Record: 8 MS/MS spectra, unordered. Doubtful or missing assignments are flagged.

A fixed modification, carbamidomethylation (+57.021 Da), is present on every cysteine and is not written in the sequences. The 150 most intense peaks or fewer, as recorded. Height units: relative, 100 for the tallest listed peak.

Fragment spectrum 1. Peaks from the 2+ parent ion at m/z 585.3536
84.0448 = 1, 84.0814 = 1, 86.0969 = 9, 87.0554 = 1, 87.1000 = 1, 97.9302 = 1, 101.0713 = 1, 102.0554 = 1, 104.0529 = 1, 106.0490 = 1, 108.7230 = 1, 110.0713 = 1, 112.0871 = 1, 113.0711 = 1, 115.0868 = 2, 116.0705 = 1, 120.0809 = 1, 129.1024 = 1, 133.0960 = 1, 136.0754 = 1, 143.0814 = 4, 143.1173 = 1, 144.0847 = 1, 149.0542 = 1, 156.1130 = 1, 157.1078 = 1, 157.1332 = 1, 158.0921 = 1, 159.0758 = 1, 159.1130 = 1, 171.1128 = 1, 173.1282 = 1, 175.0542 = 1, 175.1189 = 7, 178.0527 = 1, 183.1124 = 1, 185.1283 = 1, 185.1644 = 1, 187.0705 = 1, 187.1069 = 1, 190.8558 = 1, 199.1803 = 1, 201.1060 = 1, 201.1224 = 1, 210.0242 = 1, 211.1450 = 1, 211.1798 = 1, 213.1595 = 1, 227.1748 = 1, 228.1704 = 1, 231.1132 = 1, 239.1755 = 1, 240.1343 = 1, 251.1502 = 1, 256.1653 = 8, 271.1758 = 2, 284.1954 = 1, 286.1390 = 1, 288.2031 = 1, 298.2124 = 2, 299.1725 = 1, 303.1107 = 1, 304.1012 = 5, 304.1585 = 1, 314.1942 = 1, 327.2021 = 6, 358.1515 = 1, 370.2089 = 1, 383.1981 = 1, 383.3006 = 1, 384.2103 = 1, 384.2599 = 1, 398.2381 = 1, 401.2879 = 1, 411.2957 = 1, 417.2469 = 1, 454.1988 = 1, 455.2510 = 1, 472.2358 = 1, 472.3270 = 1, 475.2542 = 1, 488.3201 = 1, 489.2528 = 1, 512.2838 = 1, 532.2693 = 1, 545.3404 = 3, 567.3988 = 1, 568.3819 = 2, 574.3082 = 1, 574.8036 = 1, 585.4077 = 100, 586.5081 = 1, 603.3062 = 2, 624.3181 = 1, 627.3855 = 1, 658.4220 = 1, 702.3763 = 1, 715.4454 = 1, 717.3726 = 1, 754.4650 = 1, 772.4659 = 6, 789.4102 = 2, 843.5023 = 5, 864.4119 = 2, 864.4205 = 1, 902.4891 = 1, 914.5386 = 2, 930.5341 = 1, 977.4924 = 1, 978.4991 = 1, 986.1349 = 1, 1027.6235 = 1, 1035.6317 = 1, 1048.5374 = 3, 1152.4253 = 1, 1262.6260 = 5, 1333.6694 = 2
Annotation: no ion series assigned
Top candidate: unassigned

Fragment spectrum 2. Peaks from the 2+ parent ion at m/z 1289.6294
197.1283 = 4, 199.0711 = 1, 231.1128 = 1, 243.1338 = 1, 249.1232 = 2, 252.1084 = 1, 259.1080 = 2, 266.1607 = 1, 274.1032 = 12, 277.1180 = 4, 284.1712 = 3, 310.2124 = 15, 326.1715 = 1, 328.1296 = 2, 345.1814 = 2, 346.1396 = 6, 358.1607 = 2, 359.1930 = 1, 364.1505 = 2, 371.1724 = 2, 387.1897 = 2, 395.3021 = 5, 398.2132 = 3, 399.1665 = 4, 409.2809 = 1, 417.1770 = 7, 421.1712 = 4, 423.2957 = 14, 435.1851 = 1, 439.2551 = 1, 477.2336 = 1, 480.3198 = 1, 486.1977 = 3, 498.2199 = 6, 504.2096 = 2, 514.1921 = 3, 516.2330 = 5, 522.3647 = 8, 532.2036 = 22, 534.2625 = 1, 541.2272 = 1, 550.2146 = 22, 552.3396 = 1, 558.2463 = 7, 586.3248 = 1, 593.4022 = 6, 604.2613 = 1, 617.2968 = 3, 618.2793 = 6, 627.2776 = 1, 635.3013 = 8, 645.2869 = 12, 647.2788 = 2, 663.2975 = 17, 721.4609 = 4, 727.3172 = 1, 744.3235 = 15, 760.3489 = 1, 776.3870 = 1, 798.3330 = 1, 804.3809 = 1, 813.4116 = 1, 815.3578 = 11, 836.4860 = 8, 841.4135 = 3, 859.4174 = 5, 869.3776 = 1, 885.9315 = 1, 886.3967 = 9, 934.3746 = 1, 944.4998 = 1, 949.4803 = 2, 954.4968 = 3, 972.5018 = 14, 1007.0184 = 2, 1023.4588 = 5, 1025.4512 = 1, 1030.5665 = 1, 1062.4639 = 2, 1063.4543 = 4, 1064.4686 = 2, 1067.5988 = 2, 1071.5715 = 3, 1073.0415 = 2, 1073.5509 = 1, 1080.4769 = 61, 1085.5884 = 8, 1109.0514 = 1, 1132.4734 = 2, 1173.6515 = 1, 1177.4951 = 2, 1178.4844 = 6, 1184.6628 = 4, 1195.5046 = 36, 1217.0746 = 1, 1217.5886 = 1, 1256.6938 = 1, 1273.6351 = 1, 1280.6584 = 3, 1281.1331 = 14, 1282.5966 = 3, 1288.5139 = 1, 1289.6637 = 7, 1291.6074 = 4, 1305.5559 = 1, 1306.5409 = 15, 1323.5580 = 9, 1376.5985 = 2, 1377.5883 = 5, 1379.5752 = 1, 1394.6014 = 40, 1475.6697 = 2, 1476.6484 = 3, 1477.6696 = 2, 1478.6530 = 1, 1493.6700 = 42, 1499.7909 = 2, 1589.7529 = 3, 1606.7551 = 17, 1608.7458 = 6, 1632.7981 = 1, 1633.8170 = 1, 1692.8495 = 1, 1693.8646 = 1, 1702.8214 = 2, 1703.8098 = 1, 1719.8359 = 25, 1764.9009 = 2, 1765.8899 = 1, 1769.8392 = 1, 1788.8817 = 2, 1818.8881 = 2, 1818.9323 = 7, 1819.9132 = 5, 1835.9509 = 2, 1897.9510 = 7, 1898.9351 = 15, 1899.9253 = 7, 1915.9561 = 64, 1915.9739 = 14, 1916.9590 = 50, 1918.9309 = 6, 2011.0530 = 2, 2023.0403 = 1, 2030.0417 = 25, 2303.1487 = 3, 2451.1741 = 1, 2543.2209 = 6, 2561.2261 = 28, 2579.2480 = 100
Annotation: no ion series assigned
Top candidate: no peptide assigned

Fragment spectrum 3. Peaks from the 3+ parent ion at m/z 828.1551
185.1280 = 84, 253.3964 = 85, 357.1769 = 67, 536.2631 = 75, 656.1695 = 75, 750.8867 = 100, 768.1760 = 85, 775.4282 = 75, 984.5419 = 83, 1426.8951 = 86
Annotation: no ion series assigned
Top candidate: no confident match

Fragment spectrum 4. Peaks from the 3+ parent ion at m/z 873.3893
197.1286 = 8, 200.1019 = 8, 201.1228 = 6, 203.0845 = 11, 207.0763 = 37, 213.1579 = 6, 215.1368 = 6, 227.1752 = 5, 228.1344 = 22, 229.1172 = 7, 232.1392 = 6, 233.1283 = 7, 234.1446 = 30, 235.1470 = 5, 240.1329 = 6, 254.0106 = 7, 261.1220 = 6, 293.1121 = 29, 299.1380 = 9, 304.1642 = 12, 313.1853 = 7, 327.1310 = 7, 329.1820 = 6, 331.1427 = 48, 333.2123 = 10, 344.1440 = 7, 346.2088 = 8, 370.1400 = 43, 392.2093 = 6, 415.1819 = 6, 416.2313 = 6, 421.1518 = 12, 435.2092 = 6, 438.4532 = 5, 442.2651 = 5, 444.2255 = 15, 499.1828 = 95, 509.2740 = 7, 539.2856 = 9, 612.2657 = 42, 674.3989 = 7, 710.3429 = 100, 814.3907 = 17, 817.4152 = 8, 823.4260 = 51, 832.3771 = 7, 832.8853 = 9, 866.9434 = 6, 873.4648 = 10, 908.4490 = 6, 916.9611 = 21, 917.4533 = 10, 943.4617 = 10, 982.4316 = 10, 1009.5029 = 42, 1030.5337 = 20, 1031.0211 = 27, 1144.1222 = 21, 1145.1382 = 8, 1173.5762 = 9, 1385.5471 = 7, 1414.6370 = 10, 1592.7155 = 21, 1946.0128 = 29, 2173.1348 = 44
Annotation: no ion series assigned
Top candidate: unassigned

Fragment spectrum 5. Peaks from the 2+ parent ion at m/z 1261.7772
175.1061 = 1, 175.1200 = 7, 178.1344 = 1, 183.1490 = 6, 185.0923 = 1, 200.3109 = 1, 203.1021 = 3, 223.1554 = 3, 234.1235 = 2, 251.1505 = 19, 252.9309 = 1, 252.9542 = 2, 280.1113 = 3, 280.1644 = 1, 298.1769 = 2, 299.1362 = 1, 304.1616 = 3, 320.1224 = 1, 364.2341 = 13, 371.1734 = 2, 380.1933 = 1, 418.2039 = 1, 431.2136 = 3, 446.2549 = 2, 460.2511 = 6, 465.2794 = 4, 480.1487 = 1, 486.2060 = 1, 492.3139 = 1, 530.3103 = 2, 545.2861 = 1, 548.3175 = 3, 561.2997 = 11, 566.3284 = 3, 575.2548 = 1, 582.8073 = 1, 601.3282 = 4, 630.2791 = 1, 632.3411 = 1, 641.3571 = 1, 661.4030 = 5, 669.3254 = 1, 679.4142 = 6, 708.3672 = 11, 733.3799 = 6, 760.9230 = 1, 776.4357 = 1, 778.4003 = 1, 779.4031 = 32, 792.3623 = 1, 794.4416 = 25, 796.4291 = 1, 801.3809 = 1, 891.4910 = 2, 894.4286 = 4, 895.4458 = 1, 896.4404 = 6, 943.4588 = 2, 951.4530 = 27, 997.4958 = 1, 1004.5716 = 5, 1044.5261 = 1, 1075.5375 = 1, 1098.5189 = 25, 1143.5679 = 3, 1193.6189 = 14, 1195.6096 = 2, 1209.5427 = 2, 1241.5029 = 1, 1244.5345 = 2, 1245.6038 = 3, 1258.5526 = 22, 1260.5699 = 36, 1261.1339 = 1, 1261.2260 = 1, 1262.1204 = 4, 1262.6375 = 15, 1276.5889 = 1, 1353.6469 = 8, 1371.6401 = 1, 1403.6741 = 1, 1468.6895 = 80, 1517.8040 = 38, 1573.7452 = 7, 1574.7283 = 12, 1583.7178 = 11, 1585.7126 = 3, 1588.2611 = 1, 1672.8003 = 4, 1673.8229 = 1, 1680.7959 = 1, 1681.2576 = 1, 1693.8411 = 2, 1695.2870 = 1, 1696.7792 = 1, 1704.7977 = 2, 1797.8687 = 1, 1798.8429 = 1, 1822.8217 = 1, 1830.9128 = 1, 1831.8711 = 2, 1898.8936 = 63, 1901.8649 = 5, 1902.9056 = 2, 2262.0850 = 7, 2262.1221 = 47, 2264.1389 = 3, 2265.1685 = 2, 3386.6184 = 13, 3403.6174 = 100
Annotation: no ion series assigned
Top candidate: no peptide assigned

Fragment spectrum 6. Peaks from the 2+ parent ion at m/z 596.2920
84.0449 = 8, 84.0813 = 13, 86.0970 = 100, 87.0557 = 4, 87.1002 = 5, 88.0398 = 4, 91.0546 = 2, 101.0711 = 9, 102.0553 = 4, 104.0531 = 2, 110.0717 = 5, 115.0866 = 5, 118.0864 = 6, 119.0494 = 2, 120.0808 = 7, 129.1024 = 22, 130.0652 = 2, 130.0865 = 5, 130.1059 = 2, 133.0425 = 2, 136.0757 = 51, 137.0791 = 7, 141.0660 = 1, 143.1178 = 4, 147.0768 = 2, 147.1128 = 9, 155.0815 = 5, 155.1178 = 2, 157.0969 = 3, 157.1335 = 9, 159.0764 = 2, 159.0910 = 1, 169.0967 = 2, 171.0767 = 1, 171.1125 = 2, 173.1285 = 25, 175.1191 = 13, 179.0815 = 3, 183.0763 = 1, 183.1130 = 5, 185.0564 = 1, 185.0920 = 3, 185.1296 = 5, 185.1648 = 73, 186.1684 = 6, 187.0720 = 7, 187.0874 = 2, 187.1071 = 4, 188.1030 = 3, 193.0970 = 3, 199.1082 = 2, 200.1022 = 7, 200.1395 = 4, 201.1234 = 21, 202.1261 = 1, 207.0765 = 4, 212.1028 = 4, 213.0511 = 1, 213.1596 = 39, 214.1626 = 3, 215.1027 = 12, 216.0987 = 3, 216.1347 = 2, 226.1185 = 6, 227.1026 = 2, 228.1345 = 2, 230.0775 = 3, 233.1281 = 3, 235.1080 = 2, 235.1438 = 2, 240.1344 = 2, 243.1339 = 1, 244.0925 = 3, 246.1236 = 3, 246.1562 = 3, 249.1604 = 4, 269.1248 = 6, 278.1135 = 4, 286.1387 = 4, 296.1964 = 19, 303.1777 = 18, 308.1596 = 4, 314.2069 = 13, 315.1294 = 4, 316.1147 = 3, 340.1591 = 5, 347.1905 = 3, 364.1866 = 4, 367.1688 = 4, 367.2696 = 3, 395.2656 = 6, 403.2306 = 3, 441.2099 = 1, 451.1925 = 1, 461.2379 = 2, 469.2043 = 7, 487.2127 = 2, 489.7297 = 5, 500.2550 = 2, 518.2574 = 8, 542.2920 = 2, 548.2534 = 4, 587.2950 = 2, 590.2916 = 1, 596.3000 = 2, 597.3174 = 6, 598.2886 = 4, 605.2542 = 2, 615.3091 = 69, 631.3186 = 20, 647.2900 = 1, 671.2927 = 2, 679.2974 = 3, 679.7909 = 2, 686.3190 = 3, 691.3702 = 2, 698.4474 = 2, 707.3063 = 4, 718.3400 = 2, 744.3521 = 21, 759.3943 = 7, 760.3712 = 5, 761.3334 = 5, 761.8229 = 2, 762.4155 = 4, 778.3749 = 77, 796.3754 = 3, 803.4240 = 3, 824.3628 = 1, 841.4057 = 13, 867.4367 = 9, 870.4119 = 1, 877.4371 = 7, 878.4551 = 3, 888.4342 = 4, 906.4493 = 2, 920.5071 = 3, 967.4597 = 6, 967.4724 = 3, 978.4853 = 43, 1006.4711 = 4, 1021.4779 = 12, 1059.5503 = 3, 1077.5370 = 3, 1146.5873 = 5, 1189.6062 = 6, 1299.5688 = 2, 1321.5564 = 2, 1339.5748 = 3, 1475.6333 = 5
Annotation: 175.1191 y1; 303.1777 y2; 631.3186 y6; 778.3749 y7; 906.4493 y8; 215.1027 b2; 286.1387 b3; 500.2550 y4-NH3; 760.3712 y7-H2O; 888.4342 y8-H2O; 187.1071 a2; 587.2950 p-H2O++; 84.0449 Imm-Q-NH3; 88.0398 Imm-D; 101.0711 Imm-Q; 120.0808 Imm-F
Top candidate: VDAQFGGVDQR - 0.65

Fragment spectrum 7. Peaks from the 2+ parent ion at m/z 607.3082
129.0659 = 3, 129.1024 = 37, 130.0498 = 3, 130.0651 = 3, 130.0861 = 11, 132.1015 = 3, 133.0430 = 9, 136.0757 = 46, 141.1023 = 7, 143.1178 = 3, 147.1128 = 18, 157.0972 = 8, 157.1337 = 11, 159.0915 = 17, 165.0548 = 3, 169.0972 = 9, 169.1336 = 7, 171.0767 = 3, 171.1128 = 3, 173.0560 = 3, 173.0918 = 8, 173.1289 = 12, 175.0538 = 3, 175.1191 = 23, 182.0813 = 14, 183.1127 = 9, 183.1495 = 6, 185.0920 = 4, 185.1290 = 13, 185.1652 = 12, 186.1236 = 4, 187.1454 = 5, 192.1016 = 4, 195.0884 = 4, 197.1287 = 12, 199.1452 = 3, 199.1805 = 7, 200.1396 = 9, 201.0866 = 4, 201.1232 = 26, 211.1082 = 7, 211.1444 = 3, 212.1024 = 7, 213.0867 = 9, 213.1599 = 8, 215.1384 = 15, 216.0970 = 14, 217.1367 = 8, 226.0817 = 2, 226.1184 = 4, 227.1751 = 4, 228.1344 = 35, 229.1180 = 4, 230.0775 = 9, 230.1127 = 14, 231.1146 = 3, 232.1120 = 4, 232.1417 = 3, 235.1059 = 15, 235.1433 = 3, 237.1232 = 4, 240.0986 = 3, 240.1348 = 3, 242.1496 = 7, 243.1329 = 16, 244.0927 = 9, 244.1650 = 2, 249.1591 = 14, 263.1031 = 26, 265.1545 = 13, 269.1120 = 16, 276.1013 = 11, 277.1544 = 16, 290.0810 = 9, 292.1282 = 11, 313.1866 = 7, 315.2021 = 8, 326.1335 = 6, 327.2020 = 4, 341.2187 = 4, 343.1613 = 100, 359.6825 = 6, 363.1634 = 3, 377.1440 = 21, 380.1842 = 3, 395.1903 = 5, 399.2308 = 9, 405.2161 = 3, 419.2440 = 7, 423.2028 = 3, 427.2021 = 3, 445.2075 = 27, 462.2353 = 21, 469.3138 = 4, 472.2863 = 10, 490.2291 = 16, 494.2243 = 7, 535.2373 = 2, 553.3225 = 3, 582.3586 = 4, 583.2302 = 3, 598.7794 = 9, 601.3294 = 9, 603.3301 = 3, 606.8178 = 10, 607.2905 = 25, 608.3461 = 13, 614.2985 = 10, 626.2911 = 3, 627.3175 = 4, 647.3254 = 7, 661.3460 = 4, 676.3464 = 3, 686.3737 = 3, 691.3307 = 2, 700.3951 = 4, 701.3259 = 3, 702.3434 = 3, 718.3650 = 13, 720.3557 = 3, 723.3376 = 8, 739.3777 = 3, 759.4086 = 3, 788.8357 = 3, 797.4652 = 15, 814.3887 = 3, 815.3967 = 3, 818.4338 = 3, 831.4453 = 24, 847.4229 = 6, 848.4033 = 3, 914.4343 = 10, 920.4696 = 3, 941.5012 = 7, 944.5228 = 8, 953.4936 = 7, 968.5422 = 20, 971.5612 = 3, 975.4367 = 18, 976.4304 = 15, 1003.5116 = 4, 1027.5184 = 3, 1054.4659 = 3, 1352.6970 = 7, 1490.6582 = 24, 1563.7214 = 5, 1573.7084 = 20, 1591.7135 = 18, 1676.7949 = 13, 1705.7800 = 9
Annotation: no ion series assigned
Top candidate: no confident match

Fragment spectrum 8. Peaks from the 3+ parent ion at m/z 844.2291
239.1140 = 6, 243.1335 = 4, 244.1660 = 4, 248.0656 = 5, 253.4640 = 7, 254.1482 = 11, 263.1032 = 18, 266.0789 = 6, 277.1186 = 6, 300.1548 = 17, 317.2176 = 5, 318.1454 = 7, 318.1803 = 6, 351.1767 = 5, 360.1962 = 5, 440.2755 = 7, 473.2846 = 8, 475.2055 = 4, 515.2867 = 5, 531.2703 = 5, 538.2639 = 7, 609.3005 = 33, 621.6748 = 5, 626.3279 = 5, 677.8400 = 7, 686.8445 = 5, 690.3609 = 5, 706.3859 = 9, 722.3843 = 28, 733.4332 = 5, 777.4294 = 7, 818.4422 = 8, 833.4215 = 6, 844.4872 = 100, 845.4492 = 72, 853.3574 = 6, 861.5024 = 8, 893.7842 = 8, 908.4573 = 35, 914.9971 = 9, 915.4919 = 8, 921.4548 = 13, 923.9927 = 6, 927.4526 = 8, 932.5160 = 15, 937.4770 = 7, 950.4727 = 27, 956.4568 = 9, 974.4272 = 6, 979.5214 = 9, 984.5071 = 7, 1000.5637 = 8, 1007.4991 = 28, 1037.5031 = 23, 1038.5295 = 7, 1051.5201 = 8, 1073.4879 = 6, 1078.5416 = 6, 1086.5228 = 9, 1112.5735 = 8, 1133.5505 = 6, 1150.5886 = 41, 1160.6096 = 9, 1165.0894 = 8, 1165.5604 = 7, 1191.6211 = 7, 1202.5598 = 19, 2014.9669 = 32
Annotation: no ion series assigned
Top candidate: unassigned

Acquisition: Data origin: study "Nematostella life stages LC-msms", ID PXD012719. The sample analysed here came from Nematostella vectensis. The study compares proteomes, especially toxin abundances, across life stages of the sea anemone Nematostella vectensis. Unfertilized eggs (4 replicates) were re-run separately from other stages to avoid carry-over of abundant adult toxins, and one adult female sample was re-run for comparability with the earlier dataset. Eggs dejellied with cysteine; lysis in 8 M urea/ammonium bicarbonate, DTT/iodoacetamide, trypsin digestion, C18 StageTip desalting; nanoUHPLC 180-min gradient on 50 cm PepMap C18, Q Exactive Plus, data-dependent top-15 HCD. Cleavage enzyme: trypsin. Where isotope peaks gave a fragment's charge, it was converted to its singly charged m/z.